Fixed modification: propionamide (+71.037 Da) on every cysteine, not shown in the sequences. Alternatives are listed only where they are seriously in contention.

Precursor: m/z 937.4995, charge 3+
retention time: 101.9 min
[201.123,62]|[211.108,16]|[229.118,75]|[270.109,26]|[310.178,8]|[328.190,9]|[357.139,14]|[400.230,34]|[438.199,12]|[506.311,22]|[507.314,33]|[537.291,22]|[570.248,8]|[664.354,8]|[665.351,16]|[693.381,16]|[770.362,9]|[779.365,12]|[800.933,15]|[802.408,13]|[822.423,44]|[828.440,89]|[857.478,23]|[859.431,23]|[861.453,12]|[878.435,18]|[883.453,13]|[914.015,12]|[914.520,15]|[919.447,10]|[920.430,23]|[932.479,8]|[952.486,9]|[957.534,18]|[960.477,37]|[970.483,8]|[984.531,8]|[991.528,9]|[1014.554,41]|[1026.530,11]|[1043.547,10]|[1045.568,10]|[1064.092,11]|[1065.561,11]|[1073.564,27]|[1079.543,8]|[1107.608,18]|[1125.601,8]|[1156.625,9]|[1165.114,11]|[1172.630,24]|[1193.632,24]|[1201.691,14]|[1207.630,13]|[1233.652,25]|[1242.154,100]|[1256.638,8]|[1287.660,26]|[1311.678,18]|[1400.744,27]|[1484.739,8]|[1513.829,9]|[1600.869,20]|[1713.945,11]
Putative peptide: EVVPGDSVNSLLSILDVITGHQHPQR
Probability: 99%
PTMs: none; Chemical formula: C122H200N36O40; Calculated mass: 2809.4723 Da; Intensity explained: 69%; Protein match: Patatin-like phospholipase domain-containing protein 6 (PNPLA6, Q8IY17); Protein's organism: Homo sapiens; Order taken from the database: E1-V2, P24-R26
Fragment matches: a2 201.123, b2-H2O 211.108, b2 229.118, internal-PGD 270.109, b3-H2O 310.178, b3 328.190, internal-PGDS 357.139, y3 400.230, y4 537.291, y5 665.351, y14++ 800.933, y6 802.408, y23+++ 828.440, y15++ 857.478, y7 859.431, y16++ 914.015, y16++ isotope 914.520, y17++ 957.534, y8 960.477, y18++ 1014.554, y19++ 1064.092, y9 1073.564, b11-H2O 1079.543, y20++ 1107.608, y21++ 1165.114, y10 1172.630, y22++ 1193.632, y23-NH3++ 1233.652, y23++ 1242.154, y11 1287.660, y12 1400.744, y13 1513.829, y14 1600.869, y15 1713.945

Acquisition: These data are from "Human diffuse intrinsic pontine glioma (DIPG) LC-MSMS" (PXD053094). The sample derives from Homo sapiens. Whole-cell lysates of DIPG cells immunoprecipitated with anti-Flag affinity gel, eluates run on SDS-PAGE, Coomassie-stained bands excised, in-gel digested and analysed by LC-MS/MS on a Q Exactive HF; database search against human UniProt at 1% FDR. Sample details: material: anti-Flag immunoprecipitate from whole-cell lysate; extract: Flag affinity pull-down, SDS-PAGE gel bands. Protein cleavage by trypsin. Instrument: Q Exactive HF, HCD.